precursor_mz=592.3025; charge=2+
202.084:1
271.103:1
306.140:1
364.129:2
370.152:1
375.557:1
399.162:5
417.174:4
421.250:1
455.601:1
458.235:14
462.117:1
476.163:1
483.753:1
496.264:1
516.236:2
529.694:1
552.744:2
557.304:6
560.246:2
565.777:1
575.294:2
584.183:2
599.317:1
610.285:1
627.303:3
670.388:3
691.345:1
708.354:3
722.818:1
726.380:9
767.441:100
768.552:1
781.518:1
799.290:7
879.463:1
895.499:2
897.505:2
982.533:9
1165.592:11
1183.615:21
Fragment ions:
202.084 → b2
271.103 → b3-H2O
399.162 → b4-H2O
417.174 → b4
458.235 → y4
557.304 → y5
599.317 → a6
610.285 → b6-NH3
627.303 → b6
670.388 → y6
726.380 → b7
767.441 → y7
895.499 → y8
982.533 → y9
Proposed sequence: SNSQPIVPEGR 0.99
Elemental formula: C49H82N16O18; Theoretical neutral mass: 1182.5993 Da; Error: -7.5 ppm; Bonds covered: 6 of 10; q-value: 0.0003; Residues whose order the peaks leave open: S1-N2, P8-R11

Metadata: Material from Phytophthora nicotianae was analysed. Sample conditions: material: zoospore cell body membrane fraction; time: zoospore stage; medium: V8 liquid medium, then 2% water agar for 7 days, zoospores released in water; extract: membrane-enriched (Mem-PER), SDS-PAGE gel band in-gel tryptic digest. Proteins were subjected to digestion with trypsin. Instrument: timsTOF Pro.